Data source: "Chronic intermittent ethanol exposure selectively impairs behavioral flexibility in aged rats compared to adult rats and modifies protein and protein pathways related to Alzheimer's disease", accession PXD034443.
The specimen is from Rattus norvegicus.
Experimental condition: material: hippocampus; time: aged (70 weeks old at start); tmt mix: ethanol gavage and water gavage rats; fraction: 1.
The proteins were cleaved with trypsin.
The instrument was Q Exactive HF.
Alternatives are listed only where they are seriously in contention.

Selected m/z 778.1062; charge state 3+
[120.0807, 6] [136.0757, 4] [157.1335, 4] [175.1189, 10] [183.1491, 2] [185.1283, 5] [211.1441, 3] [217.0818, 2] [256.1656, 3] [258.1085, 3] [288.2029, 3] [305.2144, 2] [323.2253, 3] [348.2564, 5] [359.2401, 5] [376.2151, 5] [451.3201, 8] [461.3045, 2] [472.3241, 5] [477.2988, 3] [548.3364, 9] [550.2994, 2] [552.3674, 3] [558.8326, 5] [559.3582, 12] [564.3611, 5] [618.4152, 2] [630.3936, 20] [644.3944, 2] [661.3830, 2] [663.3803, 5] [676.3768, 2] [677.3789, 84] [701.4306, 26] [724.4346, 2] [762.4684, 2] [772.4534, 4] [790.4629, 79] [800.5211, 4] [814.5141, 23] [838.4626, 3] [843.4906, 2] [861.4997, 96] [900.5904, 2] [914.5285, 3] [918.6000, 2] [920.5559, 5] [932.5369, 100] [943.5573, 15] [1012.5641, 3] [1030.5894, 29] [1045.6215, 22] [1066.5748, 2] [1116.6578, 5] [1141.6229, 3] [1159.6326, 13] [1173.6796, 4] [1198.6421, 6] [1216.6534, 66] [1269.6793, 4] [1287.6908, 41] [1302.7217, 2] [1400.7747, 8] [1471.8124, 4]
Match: (tmtpro)-TAAELAAIAGESELAASLALR
Certainty: 99%
Elemental formula: C95[13C]7H175N25[15N]2O34
Calculated monoisotopic mass: 2331.2970 Da
Intensity explained: 89%
Bonds covered: 19 of 20
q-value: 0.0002
Source protein: Gem-associated protein 5 (Gemin5, D3ZGD0)
Protein positions: 1069-1089
Taxon: Rattus norvegicus
Order taken from the database: T1-A2
Fragment ions: 157.1335 internal LA-CO, 175.1189 y1, 185.1283 internal LA, 217.0818 internal ES, 256.1656 internal LAA, 258.1085 internal AGE, 288.2029 y2, 305.2144 tag ion, 359.2401 y3, 472.3241 y4, 477.2988 b2, 548.3364 b3, 559.3582 y5, 630.3936 y6, 677.3789 b4, 701.4306 y7, 762.4684 a5, 772.4534 b5-H2O, 790.4629 b5, 814.5141 y8, 843.4906 b6-H2O, 861.4997 b6, 914.5285 b7-H2O, 932.5369 b7, 943.5573 y9, 1030.5894 y10, 1045.6215 b8, 1116.6578 b9, 1141.6229 y11-H2O, 1159.6326 y11, 1173.6796 b10, 1198.6421 y12-H2O, 1216.6534 y12, 1269.6793 y13-H2O, 1287.6908 y13, 1302.7217 b11, 1400.7747 y14, 1471.8124 y15